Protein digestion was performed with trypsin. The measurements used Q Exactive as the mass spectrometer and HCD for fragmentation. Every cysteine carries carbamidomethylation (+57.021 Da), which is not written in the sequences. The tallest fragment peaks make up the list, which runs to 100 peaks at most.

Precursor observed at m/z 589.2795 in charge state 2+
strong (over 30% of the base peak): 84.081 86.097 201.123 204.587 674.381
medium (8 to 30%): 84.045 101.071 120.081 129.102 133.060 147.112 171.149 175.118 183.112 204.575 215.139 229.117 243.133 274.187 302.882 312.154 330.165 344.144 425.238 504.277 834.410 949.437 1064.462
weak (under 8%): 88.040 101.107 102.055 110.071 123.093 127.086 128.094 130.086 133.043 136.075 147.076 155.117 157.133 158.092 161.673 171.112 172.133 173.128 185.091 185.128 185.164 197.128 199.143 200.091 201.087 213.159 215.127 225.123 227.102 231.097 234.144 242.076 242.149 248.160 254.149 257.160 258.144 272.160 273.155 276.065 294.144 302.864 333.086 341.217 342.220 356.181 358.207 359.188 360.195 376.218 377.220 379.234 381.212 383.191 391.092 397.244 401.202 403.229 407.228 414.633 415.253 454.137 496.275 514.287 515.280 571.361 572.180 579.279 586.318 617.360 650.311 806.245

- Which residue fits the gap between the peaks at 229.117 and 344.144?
  For a gap of 115.027, the match is aspartate (D), with residue mass 115.027.

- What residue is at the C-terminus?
  R (arginine).

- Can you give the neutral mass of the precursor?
  Result 1176.544 Da; calc: (m/z − 1.00728) × 2.

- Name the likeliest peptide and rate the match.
  LDDCGLTEVR - high, 99%

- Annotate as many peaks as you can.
  m/z 84.05: immonium E-18
m/z 86.10: immonium L/I
m/z 88.04: immonium D
m/z 102.06: immonium E
m/z 133.04: immonium C(cam)
m/z 158.09: y1-17
m/z 175.12: y1
m/z 201.12: a2
m/z 229.12: b2
m/z 254.15: internal-GLT-18
m/z 257.16: y2-17
m/z 272.16: internal-GLT
m/z 274.19: y2
m/z 312.15: internal-TEV-18
m/z 330.17: internal-TEV
m/z 333.09: internal-DCG
m/z 344.14: b3
m/z 391.09: internal-DDC
m/z 401.20: internal-GLTE
m/z 403.23: y3
m/z 504.28: y4
m/z 617.36: y5
m/z 674.38: y6
m/z 834.41: y7
m/z 949.44: y8
m/z 1064.46: y9

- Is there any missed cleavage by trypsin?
  None.